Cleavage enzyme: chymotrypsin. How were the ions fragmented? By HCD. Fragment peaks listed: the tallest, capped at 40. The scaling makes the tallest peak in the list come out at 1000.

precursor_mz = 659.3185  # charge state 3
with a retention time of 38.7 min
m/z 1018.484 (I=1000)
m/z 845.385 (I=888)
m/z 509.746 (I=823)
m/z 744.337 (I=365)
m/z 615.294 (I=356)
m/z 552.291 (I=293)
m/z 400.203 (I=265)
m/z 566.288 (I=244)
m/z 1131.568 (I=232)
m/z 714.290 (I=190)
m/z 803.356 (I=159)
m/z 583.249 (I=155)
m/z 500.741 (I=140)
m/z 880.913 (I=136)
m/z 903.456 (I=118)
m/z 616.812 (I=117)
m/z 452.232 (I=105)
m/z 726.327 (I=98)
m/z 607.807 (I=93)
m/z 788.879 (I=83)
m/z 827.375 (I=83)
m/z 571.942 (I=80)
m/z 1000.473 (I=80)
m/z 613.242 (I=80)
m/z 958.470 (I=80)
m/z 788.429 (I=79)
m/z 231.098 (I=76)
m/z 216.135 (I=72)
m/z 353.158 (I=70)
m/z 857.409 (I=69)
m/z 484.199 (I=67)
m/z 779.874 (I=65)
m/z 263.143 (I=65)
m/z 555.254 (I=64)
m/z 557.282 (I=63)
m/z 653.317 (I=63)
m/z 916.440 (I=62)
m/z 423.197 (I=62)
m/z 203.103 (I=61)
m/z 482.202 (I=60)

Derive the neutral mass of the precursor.
Result 1974.934 Da; calc: (m/z − 1.00728) × 3.

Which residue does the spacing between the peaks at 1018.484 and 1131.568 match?
Taking the difference yields 113.084, in agreement with leucine or isoleucine (L/I), residue mass 113.084.

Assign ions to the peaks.
263.143 = y2 +ML | 400.203 = y3 +H | 615.294 = y5 +SQ | 744.337 = y6 +E | 845.385 = y7 +T | 423.197 = y7(2+) | 958.470 = y8 +I | 880.913 = y15(2+) | 216.135 = b2 +SK | 788.429 = b7 | 903.456 = b8 +D | 452.232 = b8(2+) | 1018.484 = b9 +N(deam) | 509.746 = b9(2+) | 1131.568 = b10 +I | 566.288 = b10(2+) | 616.812 = b11(2+) +T | 788.879 = b14(2+) +ESQ | 857.409 = b15(2+) +H | 726.327 = y6-18 | 827.375 = y7-18 | 1000.473 = b9-18 | 500.741 = b9-18(2+) | 557.282 = b10-18(2+) | 607.807 = b11-18(2+) | 779.874 = b14-18(2+) | 653.317 = precursor-18(3+) | 203.103 = int(TE-28) | 231.098 = int(TE) | 353.158 = int(SQH) | 482.202 = int(ESQH) | 484.199 = int(SQHM)

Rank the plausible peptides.
SKTRVSEDN(deam)ITESQHML (prob. 0.99)

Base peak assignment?
The ion b9 gives the peak at m/z 1018.484; it corresponds to the first 9 residues (SKTRVSEDN), charge 1+.

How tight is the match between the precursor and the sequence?
The computed m/z is 659.3178; the error is therefore +1.0 ppm.

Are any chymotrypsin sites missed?
Missed sites: 0.